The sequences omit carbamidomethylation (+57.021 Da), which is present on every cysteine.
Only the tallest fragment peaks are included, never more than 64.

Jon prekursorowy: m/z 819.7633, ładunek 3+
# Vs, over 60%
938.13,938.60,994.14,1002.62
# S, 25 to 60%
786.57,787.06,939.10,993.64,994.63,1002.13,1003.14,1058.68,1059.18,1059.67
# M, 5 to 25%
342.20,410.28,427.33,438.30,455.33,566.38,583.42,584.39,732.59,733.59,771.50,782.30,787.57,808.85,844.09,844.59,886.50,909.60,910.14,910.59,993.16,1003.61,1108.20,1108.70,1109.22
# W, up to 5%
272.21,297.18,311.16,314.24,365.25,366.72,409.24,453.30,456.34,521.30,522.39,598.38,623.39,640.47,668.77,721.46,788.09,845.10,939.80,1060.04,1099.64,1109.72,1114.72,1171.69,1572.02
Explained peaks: y_2 +PR at 272.21, y_3 +H at 409.24, y_6 +PLL at 732.59, y_14 at 1572.02, y_14^2+ at 786.57, y_15^2+ +D at 844.09, y_16^2+ +M at 909.60, y_17^2+ +G at 938.13, y_18^2+ +Q at 1002.13, y_18^3+ at 668.77, y_19^2+ +L at 1058.68, y_20^2+ +V at 1108.20, b_4 at 342.20, b_5 +L at 455.33, b_6 +Q at 583.42, b_7 +G at 640.47, b_8 +M at 771.50, b_9 +D at 886.50, b_12 +PGM at 1171.69, y_18-H2O^2+ at 993.16, b_5-NH3 at 438.30, b_6-NH3 at 566.38, b_7-NH3 at 623.39, a_4 at 314.24, a_5 at 427.33, b_5 iso1 at 456.34, b_6 iso1 at 584.39, y_6 iso1 at 733.59
ID: GGQVLQGMDPGMVDQLVPLLHPR
Estimated confidence: very strong, 99%
Other possibilities: -
Intensity explained: 37%; Bond coverage: 11 of 22; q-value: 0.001; Neutral mass: 2456.268 Da; Residues the ladder does not order: G1-Q3, P10-M12, V13-V17, P18-L20, P22-R23

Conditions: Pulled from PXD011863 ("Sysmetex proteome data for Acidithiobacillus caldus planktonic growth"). Organism of origin: Acidithiobacillus caldus. Sample details: material: planktonic cells. For digestion, trypsin was used. The measurements were made on LTQ Orbitrap Elite. MS2 resolution: low (0.5 m/z tolerance).